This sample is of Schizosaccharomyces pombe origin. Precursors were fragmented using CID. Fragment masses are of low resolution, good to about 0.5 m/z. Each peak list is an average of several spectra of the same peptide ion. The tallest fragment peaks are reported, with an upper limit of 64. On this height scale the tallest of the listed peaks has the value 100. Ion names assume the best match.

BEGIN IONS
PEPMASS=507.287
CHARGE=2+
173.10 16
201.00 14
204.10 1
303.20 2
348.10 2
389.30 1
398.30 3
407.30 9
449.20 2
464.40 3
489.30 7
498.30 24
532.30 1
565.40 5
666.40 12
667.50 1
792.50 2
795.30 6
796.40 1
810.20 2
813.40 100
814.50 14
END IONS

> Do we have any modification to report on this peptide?
No modification to report.

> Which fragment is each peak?
y(2) = 204.10, y(4) = 464.40, y(5) = 565.40, y(6) = 666.40, y(7) = 813.40, y(7) 2+ = 407.30, b(2) = 201.00, b(3) = 348.10, b(4) = 449.20, y(7)-H2O = 795.30, y(7)-H2O 2+ = 398.30, b(5)-H2O = 532.30, a(2) = 173.10, prec-H2O 2+ = 498.30, y(6) M+1 = 667.50, y(7) M+1 = 814.50

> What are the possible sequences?
SIFTTFLGK (99%)

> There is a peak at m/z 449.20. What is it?
m/z 449.20 represents b(4), namely the first 4 residues (SIFT), charge 1+.

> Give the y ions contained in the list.
y2, y4, y5, y6 and y7.

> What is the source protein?
Farnesyl pyrophosphate synthase (fps1, O14230), residues 333 to 341.

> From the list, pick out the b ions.
b2, b3 and b4.